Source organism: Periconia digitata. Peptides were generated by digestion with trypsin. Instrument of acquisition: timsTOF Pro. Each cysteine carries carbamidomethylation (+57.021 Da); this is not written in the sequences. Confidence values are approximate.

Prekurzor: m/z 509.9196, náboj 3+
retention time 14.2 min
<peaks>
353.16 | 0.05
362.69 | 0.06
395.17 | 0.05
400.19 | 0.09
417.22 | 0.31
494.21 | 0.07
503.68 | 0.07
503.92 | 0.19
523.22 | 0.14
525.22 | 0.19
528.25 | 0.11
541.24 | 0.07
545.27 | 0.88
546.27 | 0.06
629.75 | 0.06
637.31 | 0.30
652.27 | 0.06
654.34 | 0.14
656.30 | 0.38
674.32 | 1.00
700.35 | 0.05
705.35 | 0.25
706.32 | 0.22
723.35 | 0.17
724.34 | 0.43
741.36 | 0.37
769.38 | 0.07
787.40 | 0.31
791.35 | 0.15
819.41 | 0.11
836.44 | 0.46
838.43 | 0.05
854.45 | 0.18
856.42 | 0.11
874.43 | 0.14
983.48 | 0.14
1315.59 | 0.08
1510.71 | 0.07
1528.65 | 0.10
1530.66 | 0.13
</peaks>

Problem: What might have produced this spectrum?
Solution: QFHQLSLEQQNR, secure

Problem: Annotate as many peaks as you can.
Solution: b(3)-H2O 395.17, y(3)-NH3 400.19, y(3) 417.22, precursor-H2O 3+ 503.92, y(4)-NH3 528.25, b(4) 541.24, y(4) 545.27, b(5)-NH3 637.31, b(5) 654.34, y(5)-H2O 656.30, y(5) 674.32, y(11) 2+ 700.35, b(6)-H2O 723.35, b(6)-NH3 724.34, b(6) 741.36, y(6)-H2O 769.38, y(6) 787.40, b(7)-H2O 836.44, b(7) 854.45, y(7)-H2O 856.42, y(7) 874.43, b(8) 983.48